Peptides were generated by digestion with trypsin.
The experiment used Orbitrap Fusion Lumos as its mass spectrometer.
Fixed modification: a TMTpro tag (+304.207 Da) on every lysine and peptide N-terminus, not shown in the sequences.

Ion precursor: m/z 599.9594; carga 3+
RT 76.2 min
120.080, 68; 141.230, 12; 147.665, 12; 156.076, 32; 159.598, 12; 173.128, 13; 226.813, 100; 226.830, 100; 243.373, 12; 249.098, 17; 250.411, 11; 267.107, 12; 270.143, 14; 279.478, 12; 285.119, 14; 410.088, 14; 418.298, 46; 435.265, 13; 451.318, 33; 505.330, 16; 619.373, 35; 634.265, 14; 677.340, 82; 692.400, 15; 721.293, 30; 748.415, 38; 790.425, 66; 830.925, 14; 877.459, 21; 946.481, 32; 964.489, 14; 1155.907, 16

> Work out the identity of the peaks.
ion	m/z
y1 +H	156.076
y2 +E	285.119
y5 +AMF	634.265
y6 +S	721.293
b1 +I	418.298
b2 +S	505.330
b3 +N	619.373
b4 +E	748.415
b5 +E	877.459
b6 +S	964.489
y2-H2O	267.107
b6-H2O	946.481
imm F	120.080

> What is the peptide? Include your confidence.
ISNEESISAMFEH
Certainty: 99%